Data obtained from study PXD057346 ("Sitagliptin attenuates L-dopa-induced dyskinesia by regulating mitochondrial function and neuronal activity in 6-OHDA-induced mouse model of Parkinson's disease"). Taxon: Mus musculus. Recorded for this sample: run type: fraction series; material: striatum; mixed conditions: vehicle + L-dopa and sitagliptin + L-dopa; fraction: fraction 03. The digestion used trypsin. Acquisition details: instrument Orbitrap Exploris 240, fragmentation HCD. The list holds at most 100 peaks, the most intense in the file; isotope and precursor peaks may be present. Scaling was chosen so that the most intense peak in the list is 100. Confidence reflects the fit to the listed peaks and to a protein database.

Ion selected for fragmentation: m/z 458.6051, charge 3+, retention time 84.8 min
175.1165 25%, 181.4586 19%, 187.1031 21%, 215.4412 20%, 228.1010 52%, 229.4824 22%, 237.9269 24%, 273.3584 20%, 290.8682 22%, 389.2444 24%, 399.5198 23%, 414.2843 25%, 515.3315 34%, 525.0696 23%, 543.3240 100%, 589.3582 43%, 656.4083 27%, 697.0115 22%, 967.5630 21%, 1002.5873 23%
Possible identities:
  (+229.16)-IAELESLTLR: 0.99
Monoisotopic mass: 1372.8129 Da
Precursor mass error: -14.1 ppm
Matched intensity: 47%
Backbone bonds with an ion: 6 of 9
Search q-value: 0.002
Protein match: ERC protein 2 (Erc2, Q6PH08)
Stretches of unproven order: I1-A2, S6-L7, T8-L9
Annotated peaks: 175.12 -> y1, 389.24 -> y3, 414.28 -> b2, 515.33 -> a3, 543.32 -> b3, 589.36 -> y5, 656.41 -> b4